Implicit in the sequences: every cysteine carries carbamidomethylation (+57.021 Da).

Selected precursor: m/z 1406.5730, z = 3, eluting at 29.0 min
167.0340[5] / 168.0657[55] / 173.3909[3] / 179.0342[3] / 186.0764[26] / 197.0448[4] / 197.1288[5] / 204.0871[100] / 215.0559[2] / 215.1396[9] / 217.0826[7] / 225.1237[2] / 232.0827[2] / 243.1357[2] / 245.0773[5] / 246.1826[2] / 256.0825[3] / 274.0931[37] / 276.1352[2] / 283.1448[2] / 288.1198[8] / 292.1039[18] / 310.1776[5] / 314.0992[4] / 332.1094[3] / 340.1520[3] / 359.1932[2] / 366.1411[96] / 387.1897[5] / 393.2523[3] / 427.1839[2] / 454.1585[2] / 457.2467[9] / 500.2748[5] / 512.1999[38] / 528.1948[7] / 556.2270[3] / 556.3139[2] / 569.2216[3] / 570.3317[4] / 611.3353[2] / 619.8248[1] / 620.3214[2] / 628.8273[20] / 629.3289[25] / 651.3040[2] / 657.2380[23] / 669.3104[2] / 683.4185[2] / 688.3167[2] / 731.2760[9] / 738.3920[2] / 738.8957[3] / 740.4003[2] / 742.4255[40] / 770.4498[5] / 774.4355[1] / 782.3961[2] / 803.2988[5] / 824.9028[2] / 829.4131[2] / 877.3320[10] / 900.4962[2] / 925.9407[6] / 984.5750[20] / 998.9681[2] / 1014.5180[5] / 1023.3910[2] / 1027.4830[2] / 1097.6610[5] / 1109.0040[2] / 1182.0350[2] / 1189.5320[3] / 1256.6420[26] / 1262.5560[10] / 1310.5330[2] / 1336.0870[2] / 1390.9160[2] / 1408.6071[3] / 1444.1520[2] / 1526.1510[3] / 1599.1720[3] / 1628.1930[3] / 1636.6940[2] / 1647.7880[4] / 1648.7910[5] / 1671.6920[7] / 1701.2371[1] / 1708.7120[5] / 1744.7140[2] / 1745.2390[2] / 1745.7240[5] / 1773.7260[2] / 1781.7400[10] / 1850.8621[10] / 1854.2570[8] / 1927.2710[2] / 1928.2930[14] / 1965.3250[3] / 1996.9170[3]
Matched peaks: 168.0657: HexNAc-2H2O oxonium; 186.0764: HexNAc-H2O oxonium; 197.1288: y3^2; 204.0871: HexNAc oxonium; 217.0826: internal SE; 246.1826: y2; 274.0931: NeuAc-H2O oxonium; 276.1352: internal FQ; 292.1039: NeuAc oxonium; 366.1411: HexHexNAc oxonium; 393.2523: y3; 528.1948: Hex2HexNAc oxonium; 556.3139: y4; 657.2380: HexHexNAcNeuAc oxonium; 688.3167: b6-NH3; 829.4131: y7; 925.9407: Y1^2; 1027.4830: Y2^2; 1189.5320: Y4^2; 1647.7880: Y0; 1648.7910: Y0 isotope; 1850.8621: Y1
Top candidate: LAFQNMNGSEYFVK, glycosylated (about 2570 Da of glycan, composition uncertain) (confidence 0.90)

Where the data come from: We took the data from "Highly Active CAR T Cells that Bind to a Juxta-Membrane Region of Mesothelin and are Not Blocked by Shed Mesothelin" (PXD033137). The sample comes from Homo sapiens. Enzymatic digestion was performed using trypsin. Instrument = Orbitrap Fusion.